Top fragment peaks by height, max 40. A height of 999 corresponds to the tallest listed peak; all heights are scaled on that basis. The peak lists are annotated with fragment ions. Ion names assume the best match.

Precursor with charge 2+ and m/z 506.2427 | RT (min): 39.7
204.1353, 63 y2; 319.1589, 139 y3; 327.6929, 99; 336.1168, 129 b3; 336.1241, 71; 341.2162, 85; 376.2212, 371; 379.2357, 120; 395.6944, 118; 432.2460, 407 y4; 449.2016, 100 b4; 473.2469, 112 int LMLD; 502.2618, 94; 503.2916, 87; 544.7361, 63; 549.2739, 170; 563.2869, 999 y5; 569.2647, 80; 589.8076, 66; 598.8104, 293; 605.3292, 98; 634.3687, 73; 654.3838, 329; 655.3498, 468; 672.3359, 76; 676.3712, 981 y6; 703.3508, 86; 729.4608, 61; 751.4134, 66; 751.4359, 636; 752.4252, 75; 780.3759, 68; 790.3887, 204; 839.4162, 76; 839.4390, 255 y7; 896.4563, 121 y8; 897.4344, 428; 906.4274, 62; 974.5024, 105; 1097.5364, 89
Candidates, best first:
#1 DGYLMLDGK [very high, 99%]
Mods: none; Molecular formula: C44H70N10O15S; Mass error: -3.4 ppm; Bond coverage: 7 of 8; From protein: Glutamyl-tRNA(Gln) amidotransferase subunit E (gatE, A0ABY6HRA0); Location: 150-158; Protein's organism: Candidatus Lokiarchaeum; Measured neutral mass: 1010.471 Da; Order not fixed by the main ion series: G8-K9

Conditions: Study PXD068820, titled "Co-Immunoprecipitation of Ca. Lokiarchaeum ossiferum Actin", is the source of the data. The origin of the sample is Candidatus Lokiarchaeum ossiferum. The sample: material: formaldehyde-crosslinked cell lysate; treatment: IgG beads (control); extract: immunoprecipitation, on-bead digest. Protein digestion was performed with trypsin. MS used: timsTOF HT.